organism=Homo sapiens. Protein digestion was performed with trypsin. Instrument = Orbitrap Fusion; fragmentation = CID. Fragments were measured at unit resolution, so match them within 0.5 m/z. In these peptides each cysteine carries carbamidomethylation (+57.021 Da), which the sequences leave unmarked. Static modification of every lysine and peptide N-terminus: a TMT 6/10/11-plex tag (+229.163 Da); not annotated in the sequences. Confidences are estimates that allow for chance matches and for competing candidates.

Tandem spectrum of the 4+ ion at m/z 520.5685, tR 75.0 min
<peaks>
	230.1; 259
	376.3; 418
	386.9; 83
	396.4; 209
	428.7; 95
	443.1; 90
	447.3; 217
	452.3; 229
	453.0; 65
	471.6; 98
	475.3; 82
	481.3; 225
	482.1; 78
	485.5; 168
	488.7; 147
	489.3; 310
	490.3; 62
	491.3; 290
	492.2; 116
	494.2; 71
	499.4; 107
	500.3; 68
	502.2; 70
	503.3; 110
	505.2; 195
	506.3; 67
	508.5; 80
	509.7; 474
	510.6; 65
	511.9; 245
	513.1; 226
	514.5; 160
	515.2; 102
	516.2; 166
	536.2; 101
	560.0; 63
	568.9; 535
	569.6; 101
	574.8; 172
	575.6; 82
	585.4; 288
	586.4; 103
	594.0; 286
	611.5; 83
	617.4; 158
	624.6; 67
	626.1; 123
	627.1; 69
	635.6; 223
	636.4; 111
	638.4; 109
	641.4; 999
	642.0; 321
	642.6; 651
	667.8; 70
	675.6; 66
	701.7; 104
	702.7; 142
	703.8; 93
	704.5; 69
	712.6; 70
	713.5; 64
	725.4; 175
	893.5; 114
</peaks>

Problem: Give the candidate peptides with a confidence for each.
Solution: RVTSGVKPASFDK, probability 99%

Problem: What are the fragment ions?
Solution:
y1+	376.3
y6++	447.3
b2+	485.5
y2+	491.3
y2+ 13C	492.2
prec-H2O++++	516.2
b12+++	568.9
b7++	594.0
y7++	626.1
y3+	638.4
b8++	642.6
y8++	675.6
y4+	725.4
y6+	893.5

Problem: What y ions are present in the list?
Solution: y1, y2, y3, y4, y6, y7 and y8.

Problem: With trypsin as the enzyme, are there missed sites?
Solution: Yes: after R1 (1 in all).